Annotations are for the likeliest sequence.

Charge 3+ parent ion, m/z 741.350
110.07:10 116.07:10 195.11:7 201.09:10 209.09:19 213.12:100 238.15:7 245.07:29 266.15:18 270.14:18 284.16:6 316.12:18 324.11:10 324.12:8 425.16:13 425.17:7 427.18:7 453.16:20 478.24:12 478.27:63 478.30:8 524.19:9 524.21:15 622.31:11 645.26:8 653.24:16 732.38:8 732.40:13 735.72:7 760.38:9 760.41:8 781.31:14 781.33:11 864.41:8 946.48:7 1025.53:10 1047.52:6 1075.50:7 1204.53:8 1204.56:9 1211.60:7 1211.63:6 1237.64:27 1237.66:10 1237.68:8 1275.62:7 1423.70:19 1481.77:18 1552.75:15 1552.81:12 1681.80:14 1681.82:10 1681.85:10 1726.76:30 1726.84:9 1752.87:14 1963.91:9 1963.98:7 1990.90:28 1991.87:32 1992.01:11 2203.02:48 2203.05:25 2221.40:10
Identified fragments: y1+ (116.07) | internal-EA (201.09) | b2-NH3+ (209.09) | y2+ (213.12) | internal-DE (245.07) | y3-H2O+ (266.15) | y3+ (284.16) | b3-NH3+ (324.11) | b4-NH3+ (453.16) | y5+ (478.27) | b5-NH3+ (524.21) | b6-NH3+ (653.24) | b7-H2O+ (781.31) | y12+ (1237.64) | y13+ (1423.70) | y14+ (1552.75) | y15+ (1681.80) | b15-H2O+ (1726.76) | y16+ (1752.87) | b18-H2O+ (1991.87)
Putative peptide: QPDEAEEWPGRPQSHPPAPP
ID confidence: 0.90
Next best: none
Modifications: none
Calculated mass: 2221.0188 Da
Cleavages seen: 9 of 19
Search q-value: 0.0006

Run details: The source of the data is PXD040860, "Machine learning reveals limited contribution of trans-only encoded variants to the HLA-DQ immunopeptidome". Material from Homo sapiens was analysed. Sample details: run type: fraction series; strain: IHW09090; material: HLA-homozygous B lymphoblastoid cells; medium: RPMI with 15% fetal bovine serum and sodium pyruvate; extract: HLA-DQ-bound peptides (SPVL3 antibody affinity eluate); fraction: RP-HPLC fraction 19. A protease was not used on the sample before the peptides were measured. Which instrument? TripleTOF 5600.